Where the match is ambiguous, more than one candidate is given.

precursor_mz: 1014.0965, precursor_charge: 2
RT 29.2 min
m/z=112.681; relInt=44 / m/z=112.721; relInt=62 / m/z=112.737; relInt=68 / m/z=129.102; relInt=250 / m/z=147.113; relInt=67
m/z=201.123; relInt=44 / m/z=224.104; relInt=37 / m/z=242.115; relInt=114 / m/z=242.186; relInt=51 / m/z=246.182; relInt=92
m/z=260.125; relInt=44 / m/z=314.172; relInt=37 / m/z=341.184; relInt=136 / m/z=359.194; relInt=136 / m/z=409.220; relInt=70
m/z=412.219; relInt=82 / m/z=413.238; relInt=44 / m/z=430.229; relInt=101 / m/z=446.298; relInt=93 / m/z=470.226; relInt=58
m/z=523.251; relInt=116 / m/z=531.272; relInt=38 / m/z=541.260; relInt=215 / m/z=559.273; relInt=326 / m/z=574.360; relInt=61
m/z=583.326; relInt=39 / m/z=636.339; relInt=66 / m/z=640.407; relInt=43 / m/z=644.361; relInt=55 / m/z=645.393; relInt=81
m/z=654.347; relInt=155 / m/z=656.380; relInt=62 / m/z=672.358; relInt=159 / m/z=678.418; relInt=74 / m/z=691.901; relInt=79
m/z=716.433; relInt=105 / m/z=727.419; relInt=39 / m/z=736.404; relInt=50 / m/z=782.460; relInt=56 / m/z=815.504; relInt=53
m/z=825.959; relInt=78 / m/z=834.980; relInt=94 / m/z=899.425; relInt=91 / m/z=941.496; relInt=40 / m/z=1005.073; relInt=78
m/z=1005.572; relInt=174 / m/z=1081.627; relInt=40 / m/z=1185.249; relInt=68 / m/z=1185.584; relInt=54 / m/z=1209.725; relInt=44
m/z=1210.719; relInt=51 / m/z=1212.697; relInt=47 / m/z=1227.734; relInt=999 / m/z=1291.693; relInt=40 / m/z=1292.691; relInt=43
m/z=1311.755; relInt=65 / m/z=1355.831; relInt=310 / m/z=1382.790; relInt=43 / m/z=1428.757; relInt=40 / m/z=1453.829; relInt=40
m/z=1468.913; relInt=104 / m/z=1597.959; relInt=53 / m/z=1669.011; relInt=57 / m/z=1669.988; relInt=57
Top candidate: ASTVAEIKPTTLVAAQSLVK (99%)
Theoretical neutral mass: 2026.1674 Da | Share of listed intensity explained: 77% | Cleavages seen: 13 of 19 | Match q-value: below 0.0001 | Species: Methanococcus maripaludis | Measured neutral mass: 2026.178 Da
Peak labels:
m/z=112.681; relInt=44; id=none / m/z=112.721; relInt=62; id=none / m/z=112.737; relInt=68; id=none / m/z=129.102; relInt=250; id=y1-H2O / m/z=147.113; relInt=67; id=y1
m/z=201.123; relInt=44; id=TV internal / m/z=224.104; relInt=37; id=none / m/z=242.115; relInt=114; id=b3-H2O / m/z=242.186; relInt=51; id=IK internal / m/z=246.182; relInt=92; id=y2
m/z=260.125; relInt=44; id=b3 / m/z=314.172; relInt=37; id=AEI internal / m/z=341.184; relInt=136; id=b4-H2O / m/z=359.194; relInt=136; id=b4 / m/z=409.220; relInt=70; id=none
m/z=412.219; relInt=82; id=b5-H2O / m/z=413.238; relInt=44; id=VAEI internal / m/z=430.229; relInt=101; id=b5 / m/z=446.298; relInt=93; id=y4 / m/z=470.226; relInt=58; id=none
m/z=523.251; relInt=116; id=none / m/z=531.272; relInt=38; id=none / m/z=541.260; relInt=215; id=b6-H2O / m/z=559.273; relInt=326; id=b6 / m/z=574.360; relInt=61; id=y5
m/z=583.326; relInt=39; id=none / m/z=636.339; relInt=66; id=none / m/z=640.407; relInt=43; id=none / m/z=644.361; relInt=55; id=a7 / m/z=645.393; relInt=81; id=y6
m/z=654.347; relInt=155; id=b7-H2O / m/z=656.380; relInt=62; id=b13++ / m/z=672.358; relInt=159; id=b7 / m/z=678.418; relInt=74; id=y13++ / m/z=691.901; relInt=79; id=b14++
m/z=716.433; relInt=105; id=y7 / m/z=727.419; relInt=39; id=b15++ / m/z=736.404; relInt=50; id=none / m/z=782.460; relInt=56; id=none / m/z=815.504; relInt=53; id=y8
m/z=825.959; relInt=78; id=b17-H2O++ / m/z=834.980; relInt=94; id=none / m/z=899.425; relInt=91; id=none / m/z=941.496; relInt=40; id=none / m/z=1005.073; relInt=78; id=none
m/z=1005.572; relInt=174; id=parent-NH3++ / m/z=1081.627; relInt=40; id=none / m/z=1185.249; relInt=68; id=none / m/z=1185.584; relInt=54; id=none / m/z=1209.725; relInt=44; id=y12-H2O
m/z=1210.719; relInt=51; id=y12-H2O M+1 / m/z=1212.697; relInt=47; id=b12 / m/z=1227.734; relInt=999; id=y12 / m/z=1291.693; relInt=40; id=none / m/z=1292.691; relInt=43; id=none
m/z=1311.755; relInt=65; id=b13 / m/z=1355.831; relInt=310; id=y13 / m/z=1382.790; relInt=43; id=b14 / m/z=1428.757; relInt=40; id=none / m/z=1453.829; relInt=40; id=b15
m/z=1468.913; relInt=104; id=y14 / m/z=1597.959; relInt=53; id=y15 / m/z=1669.011; relInt=57; id=none / m/z=1669.988; relInt=57; id=none

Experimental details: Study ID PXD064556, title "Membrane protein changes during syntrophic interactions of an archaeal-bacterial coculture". Species in the dataset: Nitratidesulfovibrio vulgaris str. Hildenborough and Methanococcus maripaludis S2. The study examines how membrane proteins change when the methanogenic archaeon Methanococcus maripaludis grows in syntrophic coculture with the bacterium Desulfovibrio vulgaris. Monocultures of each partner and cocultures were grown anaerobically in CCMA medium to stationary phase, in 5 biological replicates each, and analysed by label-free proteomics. Sample details: treatment: monoculture; material: whole cells; medium: CCMA medium, anaerobic, 37 °C; time: stationary phase. Proteolysis: trypsin. MS/MS on Orbitrap Exploris 480, fragmentation by HCD.